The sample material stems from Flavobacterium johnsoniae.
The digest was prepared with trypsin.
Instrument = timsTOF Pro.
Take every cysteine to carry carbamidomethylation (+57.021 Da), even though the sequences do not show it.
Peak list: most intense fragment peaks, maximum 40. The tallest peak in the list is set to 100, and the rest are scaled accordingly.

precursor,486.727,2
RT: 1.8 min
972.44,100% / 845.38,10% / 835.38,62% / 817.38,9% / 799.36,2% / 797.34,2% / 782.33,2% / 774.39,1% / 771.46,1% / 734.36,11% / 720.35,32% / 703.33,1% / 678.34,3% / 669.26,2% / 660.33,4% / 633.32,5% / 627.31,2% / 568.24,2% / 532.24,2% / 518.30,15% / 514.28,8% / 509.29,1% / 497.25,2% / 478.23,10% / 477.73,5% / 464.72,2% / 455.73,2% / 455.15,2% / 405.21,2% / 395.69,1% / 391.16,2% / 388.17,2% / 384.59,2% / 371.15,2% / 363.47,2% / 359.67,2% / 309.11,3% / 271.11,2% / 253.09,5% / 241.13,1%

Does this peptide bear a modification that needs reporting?
No, none.

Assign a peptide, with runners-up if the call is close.
HDSDITER (99%)

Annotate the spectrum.
253.09 (b2) | 405.21 (y3) | 455.15 (b4) | 518.30 (y4) | 568.24 (b5) | 633.32 (y5) | 703.33 (y6-NH3) | 720.35 (y6) | 817.38 (y7-H2O) | 835.38 (y7) | 972.44 (p)

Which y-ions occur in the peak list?
y3, y4, y5, y6 and y7.

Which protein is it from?
Predicted glycosyl hydrolase, GH43/DUF377 family (SAMN05444388_103154, A0A1M5KP20), residues 254 to 261 (shared; other genes: 1).

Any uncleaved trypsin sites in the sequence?
None were missed.